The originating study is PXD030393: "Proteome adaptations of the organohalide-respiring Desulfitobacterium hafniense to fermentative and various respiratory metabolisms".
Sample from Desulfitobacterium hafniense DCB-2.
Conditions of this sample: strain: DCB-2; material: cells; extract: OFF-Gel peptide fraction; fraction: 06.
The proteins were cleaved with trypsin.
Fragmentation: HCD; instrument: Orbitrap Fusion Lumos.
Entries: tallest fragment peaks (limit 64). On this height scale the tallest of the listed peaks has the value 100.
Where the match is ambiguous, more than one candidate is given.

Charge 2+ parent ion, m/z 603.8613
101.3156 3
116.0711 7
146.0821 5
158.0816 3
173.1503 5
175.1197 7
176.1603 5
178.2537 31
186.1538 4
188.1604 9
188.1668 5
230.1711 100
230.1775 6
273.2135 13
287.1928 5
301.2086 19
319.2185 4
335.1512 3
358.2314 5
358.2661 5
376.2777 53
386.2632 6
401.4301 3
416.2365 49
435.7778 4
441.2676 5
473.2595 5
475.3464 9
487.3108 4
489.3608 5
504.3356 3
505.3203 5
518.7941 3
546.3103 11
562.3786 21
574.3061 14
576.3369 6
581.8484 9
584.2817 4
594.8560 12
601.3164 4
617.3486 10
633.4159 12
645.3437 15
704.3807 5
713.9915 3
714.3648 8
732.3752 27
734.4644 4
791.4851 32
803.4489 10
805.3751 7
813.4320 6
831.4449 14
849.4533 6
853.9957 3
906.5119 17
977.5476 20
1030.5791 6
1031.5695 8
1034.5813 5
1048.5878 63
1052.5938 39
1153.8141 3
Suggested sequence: (+229.16)-ADGTASVK(+229.16)
Chance of being right: 99%
Mods: a TMT 6/10/11-plex tag on the N-terminus and a TMT 6/10/11-plex tag on K8
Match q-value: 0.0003
From protein: Putative cell wall binding repeat 2-containing protein (Dhaf_4483, B8FWI6)
Position in protein: 681-688
Specificity: one end was not made by the enzyme
Ion assignments:
101.3156 3 ?
116.0711 7 ?
146.0821 5 ?
158.0816 3 ?
173.1503 5 ?
175.1197 7 ?
176.1603 5 ?
178.2537 31 ?
186.1538 4 ?
188.1604 9 ?
188.1668 5 ?
230.1711 100 cleaved tag
230.1775 6 ?
273.2135 13 a(1)
287.1928 5 ?
301.2086 19 b(1)
319.2185 4 ?
335.1512 3 ?
358.2314 5 ?
358.2661 5 y(1)-H2O
376.2777 53 y(1)
386.2632 6 ?
401.4301 3 ?
416.2365 49 b(2)
435.7778 4 ?
441.2676 5 ?
473.2595 5 b(3)
475.3464 9 y(2)
487.3108 4 ?
489.3608 5 ?
504.3356 3 ?
505.3203 5 ?
518.7941 3 ?
546.3103 11 a(4)
562.3786 21 y(3)
574.3061 14 b(4)
576.3369 6 ?
581.8484 9 ?
584.2817 4 ?
594.8560 12 p-H2O++
601.3164 4 ?
617.3486 10 a(5)
633.4159 12 y(4)
645.3437 15 b(5)
704.3807 5 a(6)
713.9915 3 ?
714.3648 8 b(6)-H2O
732.3752 27 b(6)
734.4644 4 y(5)
791.4851 32 y(6)
803.4489 10 a(7)
805.3751 7 ?
813.4320 6 b(7)-H2O
831.4449 14 b(7)
849.4533 6 ?
853.9957 3 ?
906.5119 17 y(7)
977.5476 20 ?
1030.5791 6 ?
1031.5695 8 ?
1034.5813 5 ?
1048.5878 63 ?
1052.5938 39 ?
1153.8141 3 ?